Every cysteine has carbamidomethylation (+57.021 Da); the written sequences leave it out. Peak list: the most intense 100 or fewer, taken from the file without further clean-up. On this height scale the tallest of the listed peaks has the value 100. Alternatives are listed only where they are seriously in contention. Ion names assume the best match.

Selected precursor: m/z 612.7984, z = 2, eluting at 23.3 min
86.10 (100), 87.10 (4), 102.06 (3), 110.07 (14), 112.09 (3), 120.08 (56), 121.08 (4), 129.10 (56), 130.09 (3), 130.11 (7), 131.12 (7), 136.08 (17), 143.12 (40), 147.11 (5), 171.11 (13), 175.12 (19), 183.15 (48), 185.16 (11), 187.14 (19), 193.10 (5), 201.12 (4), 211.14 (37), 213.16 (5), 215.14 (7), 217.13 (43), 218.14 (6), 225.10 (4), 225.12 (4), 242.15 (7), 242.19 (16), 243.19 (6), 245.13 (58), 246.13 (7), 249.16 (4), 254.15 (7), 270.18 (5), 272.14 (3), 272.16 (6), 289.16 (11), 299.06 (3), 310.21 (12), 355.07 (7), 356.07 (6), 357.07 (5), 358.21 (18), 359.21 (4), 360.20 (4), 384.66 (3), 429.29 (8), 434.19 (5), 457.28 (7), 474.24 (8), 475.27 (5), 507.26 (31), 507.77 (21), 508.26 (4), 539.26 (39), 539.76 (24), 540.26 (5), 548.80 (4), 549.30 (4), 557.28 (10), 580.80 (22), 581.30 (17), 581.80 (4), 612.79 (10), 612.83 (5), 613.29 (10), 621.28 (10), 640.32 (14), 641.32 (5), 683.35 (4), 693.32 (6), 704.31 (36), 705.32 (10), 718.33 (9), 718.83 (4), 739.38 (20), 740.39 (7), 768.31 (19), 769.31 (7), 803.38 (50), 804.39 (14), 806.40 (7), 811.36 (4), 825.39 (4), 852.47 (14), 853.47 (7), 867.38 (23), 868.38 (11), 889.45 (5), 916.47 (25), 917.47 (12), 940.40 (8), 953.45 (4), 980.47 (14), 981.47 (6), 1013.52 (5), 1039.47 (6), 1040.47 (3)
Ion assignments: 86.10 is immonium L/I, 245.13 is b2, 120.08 is immonium F, 803.38 is y7-CH4SO, 217.13 is a2, 539.26 is y9 2+, 704.31 is y6-CH4SO, 507.26 is y9-CH4SO 2+, 916.47 is y8-CH4SO, 539.76 is y9 2+ M+1, 867.38 is y7, 580.80 is prec-CH4SO 2+, 507.77 is y9-CH4SO 2+ M+1, 768.31 is y6, 175.12 is y1, 358.21 is b3, 581.30 is prec-CH4SO 2+ M+1, 804.39 is y7-CH4SO M+1, 980.47 is y8, 310.21 is internal-PIV, 917.47 is y8-CH4SO M+1, 289.16 is y2, 868.38 is y7 M+1, 557.28 is y5-CH4SO, 705.32 is y6-CH4SO M+1, 621.28 is y5, 718.33 is internal-PIVM(ox)M(ox)N, 429.29 is a4, 474.24 is y4, 457.28 is b4, 769.31 is y6 M+1, 246.13 is b2 M+1, 218.14 is a2 M+1, 981.47 is y8 M+1, 1013.52 is y9-CH4SO, 434.19 is y7 2+, 87.10 is immonium L/I M+1, 360.20 is y3, 359.21 is b3 M+1, 508.26 is y9-CH4SO 2+ M+2, 581.80 is prec-CH4SO 2+ M+2, 121.08 is immonium F M+1, 112.09 is immonium R-NH3, 272.14 is y2-NH3, 384.66 is y6 2+
Peptide call: FPIVM(ox)M(ox)NANR
Estimated probability: 0.99
PTMs: oxidation on M5 and oxidation on M6 | Molecular formula: C52H85N15O15S2 | Calculated mass: 1223.5791 Da | Share of listed intensity explained: 60%

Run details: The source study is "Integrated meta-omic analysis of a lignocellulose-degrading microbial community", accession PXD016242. Sample conditions: organism: SEM1b microbial consortium (Ruminiclostridium thermocellum, Coprothermobacter proteolyticus, Methanothermobacter thermautotrophicus and others); material: cells from culture; medium: spruce cellulose medium; time: 23 h. Proteolytic enzyme: trypsin. Note that the data were acquired on Q Exactive with HCD fragmentation.